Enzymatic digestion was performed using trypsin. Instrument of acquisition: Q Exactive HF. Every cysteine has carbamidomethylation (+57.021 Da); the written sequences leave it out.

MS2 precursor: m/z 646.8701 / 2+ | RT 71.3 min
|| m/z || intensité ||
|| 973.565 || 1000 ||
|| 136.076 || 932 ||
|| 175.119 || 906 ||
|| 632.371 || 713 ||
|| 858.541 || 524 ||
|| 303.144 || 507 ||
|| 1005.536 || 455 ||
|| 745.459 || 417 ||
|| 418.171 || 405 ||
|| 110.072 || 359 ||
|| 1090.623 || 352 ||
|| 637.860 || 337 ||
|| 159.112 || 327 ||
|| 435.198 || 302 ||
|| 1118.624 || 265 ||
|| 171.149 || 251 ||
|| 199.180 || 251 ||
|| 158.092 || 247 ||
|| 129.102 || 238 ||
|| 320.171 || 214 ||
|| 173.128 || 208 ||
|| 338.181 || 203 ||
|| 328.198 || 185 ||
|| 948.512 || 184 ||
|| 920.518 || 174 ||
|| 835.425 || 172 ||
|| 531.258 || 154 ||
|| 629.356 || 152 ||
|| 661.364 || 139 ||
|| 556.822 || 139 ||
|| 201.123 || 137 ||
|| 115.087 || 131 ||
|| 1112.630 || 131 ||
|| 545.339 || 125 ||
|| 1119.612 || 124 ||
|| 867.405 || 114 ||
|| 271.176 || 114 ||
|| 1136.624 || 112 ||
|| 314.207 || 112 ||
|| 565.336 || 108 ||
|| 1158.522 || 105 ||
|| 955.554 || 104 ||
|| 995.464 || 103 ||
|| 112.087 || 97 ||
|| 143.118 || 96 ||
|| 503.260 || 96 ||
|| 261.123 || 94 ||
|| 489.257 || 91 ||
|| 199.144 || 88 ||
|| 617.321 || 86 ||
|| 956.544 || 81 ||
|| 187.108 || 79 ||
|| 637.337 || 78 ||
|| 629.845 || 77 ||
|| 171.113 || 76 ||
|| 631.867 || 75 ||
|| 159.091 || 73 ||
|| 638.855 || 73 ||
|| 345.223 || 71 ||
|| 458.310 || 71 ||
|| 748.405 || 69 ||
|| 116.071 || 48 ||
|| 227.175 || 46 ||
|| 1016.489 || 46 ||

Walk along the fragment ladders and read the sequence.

For precursor m/z 646.8701 and charge 2+: neutral mass 1291.726 Da.

We read the y series from the C-terminus, starting from water plus a proton (19.018):
y1 175.119: +156.101 = R
y3 345.223: +170.104 = a gap that may be A + V, or G + L/I (this step gives no order)
y4 458.310: +113.087 = L/I
y5 545.339: +87.029 = S
y6 632.371: +87.032 = S
y7 745.459: +113.088 = L/I
y8 858.541: +113.082 = L/I
y9 973.565: +115.024 = D
MH+ exceeds the last y ion by 319.17, corresponding to a gap that may be R + Y (this step gives no order)

b ladder, read from the N-terminal end, beginning with a proton (1.007):
b2 320.171: +319.164 = a gap that may be R + Y (this step gives no order)
b3 435.198: +115.027 = D
b5 661.364: +226.166 = a gap consistent with L/I + L/I
b6 748.405: +87.041 = S
b7 835.425: +87.020 = S
b8 948.512: +113.087 = L/I
b9 1005.536: +57.024 = G
b10 1118.624: +113.088 = L/I
Mass difference, last b ion to MH+ minus H2O: 156.10 = R

What the steps support is {319.164}DLLSSLGLR; they leave the rest open. L = Leu or Ile.

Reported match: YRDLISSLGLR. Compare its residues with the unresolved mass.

Gap 319.164 -> YR (319.164)
Its calculated mass is 1291.725 Da, and the precursor gives 1291.726.

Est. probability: 99%
Fragment ions:
175.119,y1
345.223,y3
458.310,y4
545.339,y5
632.371,y6
745.459,y7
858.541,y8
973.565,y9
565.336,y10^2
320.171,b2
435.198,b3
661.364,b5
748.405,b6
835.425,b7
948.512,b8
1005.536,b9
1118.624,b10
158.092,y1-NH3
271.176,y2-NH3
328.198,y3-NH3
955.554,y9-H2O
956.544,y9-NH3
1112.630,y10-NH3
556.822,y10-NH3^2
303.144,b2-NH3
418.171,b3-NH3
531.258,b4-NH3
920.518,a8
1090.623,a10
637.860,precursor-H2O^2
143.118,LG-CO internal
171.113,LG internal
173.128,IS-CO internal
199.180,LI-CO internal
201.123,IS internal
227.175,LI internal
314.207,LIS internal
112.087,imm(R-NH3)
136.076,imm(Y)